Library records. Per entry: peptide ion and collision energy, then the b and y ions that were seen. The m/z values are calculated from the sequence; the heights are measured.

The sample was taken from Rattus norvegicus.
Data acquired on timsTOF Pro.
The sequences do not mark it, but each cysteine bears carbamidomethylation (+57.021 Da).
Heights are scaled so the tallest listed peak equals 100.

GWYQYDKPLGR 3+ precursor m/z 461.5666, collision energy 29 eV
424.73	65	y7 2+
442.28	68	y4
570.30	30	y9 2+
570.37	59	y5
685.40	100	y6
848.46	77	y7

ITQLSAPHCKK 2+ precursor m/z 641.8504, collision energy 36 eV
275.21	29	y2
343.20	43	b3
435.24	20	y3
572.30	31	y4
614.35	42	b6
669.35	82	y5
740.39	56	y6
827.42	100	y7
940.50	89	y8
1008.49	23	b9
1068.56	25	y9
1169.61	21	y10

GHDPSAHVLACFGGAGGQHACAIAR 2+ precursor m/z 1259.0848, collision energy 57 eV
590.31	100	y5
801.36	56	b8
914.45	48	b9
1225.59	89	y13
1591.71	50	b17

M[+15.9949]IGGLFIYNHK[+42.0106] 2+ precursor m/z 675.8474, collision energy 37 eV
261.13	100	b2
318.15	7	b3
326.18	49	y2
375.17	63	b4
440.23	36	y3
603.29	57	y4
635.32	49	b6
716.37	93	y5
863.44	61	y6
976.53	7	y7
1025.51	21	b9
1033.55	29	y8
1090.57	52	y9
1203.65	27	y10

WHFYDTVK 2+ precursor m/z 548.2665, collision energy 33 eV
246.18	5	y2
324.15	32	b2
347.23	10	y3
462.26	14	y4
471.21	22	b3
625.32	23	y5
634.28	13	b4
749.30	9	b5
772.39	100	y6
850.35	10	b6
909.45	26	y7
949.42	5	b7

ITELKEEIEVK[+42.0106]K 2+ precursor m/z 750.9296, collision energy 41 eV
317.22	98	y2
344.18	88	b3
416.29	48	y3
457.27	39	b4
545.33	77	y4
585.36	54	b5
658.41	68	y5
714.40	42	b6
787.46	10	y6
843.45	100	b7
916.50	62	y7
956.53	67	b8
1044.59	87	y8
1085.57	10	b9
1157.68	44	y9
1184.64	52	b10
1286.72	42	y10
1354.75	38	b11

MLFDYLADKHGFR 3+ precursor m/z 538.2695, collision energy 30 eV
379.21	36	y3
380.20	89	y6 2+
415.72	42	y7 2+
516.27	69	y4
553.79	60	y9 2+
611.30	72	y10 2+
644.36	57	y5
670.29	34	b5
684.84	93	y11 2+
741.38	88	y12 2+
759.39	46	y6
830.43	100	y7
943.51	21	y8
1106.57	38	y9
1221.60	20	y10

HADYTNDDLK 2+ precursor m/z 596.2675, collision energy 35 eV
260.20	55	y2
324.13	51	b3
375.22	58	y3
487.19	43	b4
588.24	60	b5
702.28	37	b6
932.34	46	b8
983.43	34	y8
1045.42	40	b9
1054.47	100	y9

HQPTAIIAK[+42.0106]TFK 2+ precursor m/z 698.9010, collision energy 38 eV
266.12	74	b2
294.18	22	y2
363.18	13	b3
395.23	9	y3
464.23	11	b4
535.26	11	b5
565.33	26	y4
636.37	39	y5
648.35	16	b6
749.46	21	y6
761.43	22	b7
832.47	25	b8
862.54	19	y7
933.58	12	y8
1002.57	6	b9
1034.62	8	y9
1103.62	11	b10
1131.68	100	y10
1250.69	8	b11
1259.74	12	y11

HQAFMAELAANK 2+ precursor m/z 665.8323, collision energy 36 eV
266.12	72	b2
332.19	88	y3
337.16	60	b3
403.23	36	y4
615.27	100	b5
686.31	66	b6
716.39	28	y7
815.35	10	b7
847.43	47	y8
928.43	51	b8
994.50	22	y9
999.47	53	b9
1065.54	33	y10
1070.51	46	b10

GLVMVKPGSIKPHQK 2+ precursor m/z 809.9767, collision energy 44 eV
270.18	75	b3
275.17	71	y2
401.22	76	b4
412.23	100	y3
500.29	66	b5
509.28	49	y4
628.39	34	b6
725.44	11	b7
869.49	18	b9
991.57	38	y9
1119.66	63	y10
1207.72	32	b12
1218.73	59	y11
1344.78	10	b13

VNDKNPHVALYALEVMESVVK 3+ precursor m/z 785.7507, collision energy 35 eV
246.18	23	y2
329.15	14	b3
403.20	41	b7 2+
432.28	20	y4
452.74	28	b8 2+
488.25	47	b9 2+
517.28	32	y9 2+
544.80	48	b10 2+
561.32	16	y5
571.28	39	b5
626.33	100	b11 2+
661.85	41	b12 2+
668.34	21	b6
692.36	28	y6
718.39	61	b13 2+
726.39	40	y13 2+
775.93	23	y14 2+
782.91	46	b14 2+
791.43	37	y7
805.40	22	b7
832.44	30	b15 2+
892.98	15	y16 2+
897.96	41	b16 2+
904.46	15	b8
920.48	54	y8
962.49	22	b17 2+
975.50	28	b9
1033.56	28	y9
1071.57	30	y19 2+
1104.60	28	y10
1105.07	17	b20 2+
1267.66	16	y11
1322.69	13	b12
1380.74	9	y12
1451.78	17	y13

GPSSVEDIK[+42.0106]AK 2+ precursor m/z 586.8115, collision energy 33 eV
218.15	44	y2
242.11	75	b3
329.15	36	b4
388.26	43	y3
428.21	93	b5
501.34	46	y4
557.26	33	b6
616.37	68	y5
672.28	16	b7
745.41	100	y6
785.37	27	b8
844.48	45	y7
931.51	65	y8
1018.54	37	y9
1026.51	20	b10

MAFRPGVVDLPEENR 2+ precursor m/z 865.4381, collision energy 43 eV
350.15	50	b3
418.20	61	y3
506.25	46	b4
547.25	65	y4
644.30	100	y5
660.33	71	b6
757.38	28	y6
759.40	95	b7
973.49	66	b9
1312.67	21	b12